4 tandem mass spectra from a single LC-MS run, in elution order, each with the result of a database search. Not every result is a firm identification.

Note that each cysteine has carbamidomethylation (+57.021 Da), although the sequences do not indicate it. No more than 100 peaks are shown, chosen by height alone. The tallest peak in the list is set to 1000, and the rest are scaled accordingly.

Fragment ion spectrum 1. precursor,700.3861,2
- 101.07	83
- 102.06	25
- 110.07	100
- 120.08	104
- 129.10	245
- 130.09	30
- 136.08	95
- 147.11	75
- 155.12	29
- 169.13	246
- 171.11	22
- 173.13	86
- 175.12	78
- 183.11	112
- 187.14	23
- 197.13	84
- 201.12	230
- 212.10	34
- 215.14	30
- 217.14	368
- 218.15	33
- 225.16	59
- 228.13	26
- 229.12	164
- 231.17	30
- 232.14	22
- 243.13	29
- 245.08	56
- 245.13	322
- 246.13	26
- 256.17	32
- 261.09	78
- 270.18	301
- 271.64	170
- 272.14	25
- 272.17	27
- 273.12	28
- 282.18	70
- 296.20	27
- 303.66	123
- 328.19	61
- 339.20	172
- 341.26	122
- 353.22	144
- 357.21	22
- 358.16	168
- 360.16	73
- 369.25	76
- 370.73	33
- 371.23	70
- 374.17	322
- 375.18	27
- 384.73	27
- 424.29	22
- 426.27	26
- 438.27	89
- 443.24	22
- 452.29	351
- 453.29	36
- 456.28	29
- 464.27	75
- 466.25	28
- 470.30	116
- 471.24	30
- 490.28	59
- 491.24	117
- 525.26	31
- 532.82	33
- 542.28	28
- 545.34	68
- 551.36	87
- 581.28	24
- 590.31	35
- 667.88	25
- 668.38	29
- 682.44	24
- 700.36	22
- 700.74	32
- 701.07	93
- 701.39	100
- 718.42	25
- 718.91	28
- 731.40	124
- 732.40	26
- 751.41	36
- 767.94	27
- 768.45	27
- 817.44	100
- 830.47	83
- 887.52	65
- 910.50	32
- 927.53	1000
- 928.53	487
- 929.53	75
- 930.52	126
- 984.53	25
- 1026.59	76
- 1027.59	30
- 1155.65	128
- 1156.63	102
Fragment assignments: 175.12 y(1), 232.14 y(2), 545.34 y(5), 731.40 y(7), 830.47 y(8), 927.53 y(9), 464.27 y(9)²⁺, 1026.59 y(10), 1155.65 y(11), 245.13 b(2), 374.17 b(3), 910.50 y(9)-NH3, 217.14 a(2), 296.20 internal VPV, 353.22 internal VPVG, 360.16 internal MEV, 371.23 internal SLIG, 102.06 immonium E, 246.13 b(2)+i, 375.18 b(3)+i, 732.40 y(7)+i, 928.53 y(9)+i, 929.53 y(9)+2i, 1027.59 y(10)+i
Call: IMEVPVGQ[Deamidated]SLIGR
ID confidence: almost certain, 98%

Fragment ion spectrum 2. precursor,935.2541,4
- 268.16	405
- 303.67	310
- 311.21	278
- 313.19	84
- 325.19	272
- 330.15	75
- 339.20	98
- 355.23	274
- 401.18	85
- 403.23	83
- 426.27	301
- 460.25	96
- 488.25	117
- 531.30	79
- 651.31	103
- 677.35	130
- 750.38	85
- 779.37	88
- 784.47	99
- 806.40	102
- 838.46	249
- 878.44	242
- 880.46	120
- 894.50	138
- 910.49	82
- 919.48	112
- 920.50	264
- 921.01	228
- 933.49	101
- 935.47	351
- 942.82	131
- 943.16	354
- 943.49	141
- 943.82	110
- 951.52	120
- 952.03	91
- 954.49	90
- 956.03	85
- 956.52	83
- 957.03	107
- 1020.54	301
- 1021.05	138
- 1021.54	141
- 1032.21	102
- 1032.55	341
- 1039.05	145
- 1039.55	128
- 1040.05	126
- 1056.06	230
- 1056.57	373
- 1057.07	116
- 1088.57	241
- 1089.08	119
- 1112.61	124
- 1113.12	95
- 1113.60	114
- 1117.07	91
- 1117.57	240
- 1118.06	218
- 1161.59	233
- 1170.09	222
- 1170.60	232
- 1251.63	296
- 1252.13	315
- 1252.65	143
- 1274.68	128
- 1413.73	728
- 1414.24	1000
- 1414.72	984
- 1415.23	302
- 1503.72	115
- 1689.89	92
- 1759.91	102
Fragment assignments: 677.35 y(6), 806.40 y(7), 919.48 y(8), 460.25 y(8)²⁺, 1032.55 y(9), 1161.59 y(10), 1274.68 y(11), 1759.91 y(16), 880.46 y(16)²⁺, 1039.05 y(19)²⁺, 1088.57 y(20)²⁺, 1170.09 y(21)²⁺, 1251.63 y(22)²⁺, 1413.73 y(25)²⁺, 942.82 y(25)³⁺, 355.23 b(3), 426.27 b(4), 894.50 b(9)-NH3, 268.16 internal PGI, 313.19 internal IQA, 325.19 internal PQV, 339.20 internal IPQ, 488.25 internal PQVY, 651.31 internal PQVYY, 750.38 internal PQVYYV, 943.16 y(25)³⁺+i, 943.49 y(25)³⁺+2i, 943.82 y(25)³⁺+3i, 1039.55 y(19)²⁺+i, 1040.05 y(19)²⁺+2i, 1252.13 y(22)²⁺+i, 1414.24 y(25)²⁺+i
Call: LIQAFAPGIPQVYYVGFLAGKNDLELLESTKEGR picked at isotope +1
ID confidence: highly likely, 90%

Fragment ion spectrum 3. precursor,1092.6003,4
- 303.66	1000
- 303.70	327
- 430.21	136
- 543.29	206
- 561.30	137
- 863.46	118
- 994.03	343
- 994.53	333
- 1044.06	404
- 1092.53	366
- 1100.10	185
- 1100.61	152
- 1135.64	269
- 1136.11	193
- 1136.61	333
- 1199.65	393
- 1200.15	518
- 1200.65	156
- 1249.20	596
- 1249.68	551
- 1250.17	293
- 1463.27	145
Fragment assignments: 994.03 y(17)²⁺, 1100.10 y(19)²⁺, 1135.64 y(20)²⁺, 1199.65 y(21)²⁺, 1249.20 y(22)²⁺, 1463.27 y(26)²⁺, 561.30 b(6), 430.21 b(5)-H2O, 543.29 b(6)-H2O, 994.53 y(17)²⁺+i, 1100.61 y(19)²⁺+i, 1200.15 y(21)²⁺+i, 1200.65 y(21)²⁺+2i
Call: TAAFGLPTLNKIDVTNNVVQALVIAPTRELAVQSQEELFR picked at isotope +1
ID confidence: about even, 50%

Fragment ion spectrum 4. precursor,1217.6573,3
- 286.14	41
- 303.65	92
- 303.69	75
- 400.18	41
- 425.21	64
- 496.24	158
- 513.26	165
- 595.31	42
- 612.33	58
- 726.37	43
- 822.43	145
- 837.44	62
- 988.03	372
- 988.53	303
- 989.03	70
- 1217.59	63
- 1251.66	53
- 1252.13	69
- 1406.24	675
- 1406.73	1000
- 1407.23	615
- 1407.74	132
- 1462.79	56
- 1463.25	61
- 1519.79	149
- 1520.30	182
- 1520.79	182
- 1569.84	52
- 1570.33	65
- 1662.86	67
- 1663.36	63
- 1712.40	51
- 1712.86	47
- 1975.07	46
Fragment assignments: 1975.07 y(20), 988.03 y(20)²⁺, 1251.66 y(27)²⁺, 1406.24 y(30)²⁺, 1462.79 y(31)²⁺, 1519.79 y(32)²⁺, 513.26 b(5), 612.33 b(6), 726.37 b(7), 425.21 b(4)-NH3, 496.24 b(5)-NH3, 595.31 b(6)-NH3, 822.43 b(8)-NH3, 286.14 internal VDA, 988.53 y(20)²⁺+i, 989.03 y(20)²⁺+2i, 1406.73 y(30)²⁺+i, 1407.23 y(30)²⁺+2i, 1407.74 y(30)²⁺+3i, 1520.30 y(32)²⁺+i, 1520.79 y(32)²⁺+2i
Call: QVVDAVNIPVIGAGGVADGRGAAAVFMLGAEAIQVGTR picked at isotope +1
ID confidence: about even, 55%

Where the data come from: Organism of origin: Streptococcus mutans serotype C. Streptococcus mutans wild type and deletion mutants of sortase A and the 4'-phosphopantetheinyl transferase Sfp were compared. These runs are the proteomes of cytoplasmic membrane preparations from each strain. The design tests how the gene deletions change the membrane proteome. Protease for the digest: trypsin. MS used: Q Exactive HF.